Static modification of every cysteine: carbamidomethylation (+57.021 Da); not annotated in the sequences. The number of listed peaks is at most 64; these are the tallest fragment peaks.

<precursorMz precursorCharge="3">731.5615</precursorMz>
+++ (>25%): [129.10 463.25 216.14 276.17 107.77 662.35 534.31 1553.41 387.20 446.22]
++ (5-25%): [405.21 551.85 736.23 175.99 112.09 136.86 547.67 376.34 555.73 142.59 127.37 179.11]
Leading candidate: unidentified
Observed mass: 2191.663 Da

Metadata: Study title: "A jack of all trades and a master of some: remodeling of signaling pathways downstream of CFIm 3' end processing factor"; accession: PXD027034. Source organism: Homo sapiens. The study examines the signalling pathways downstream of the mammalian 3' end processing factor CFIm. Human cell lines with siRNA knockdown or stable overexpression of CFIm25 (NUDT21) or CFIm68 (CPSF6) were profiled by multi-omics, including TMT-labelled proteome and phosphoproteome analysis. These runs are phosphopeptide-enriched TMT pools that each combine several conditions. Experimental condition: material: cultured cells (cell line). The instrument was Q Exactive HF.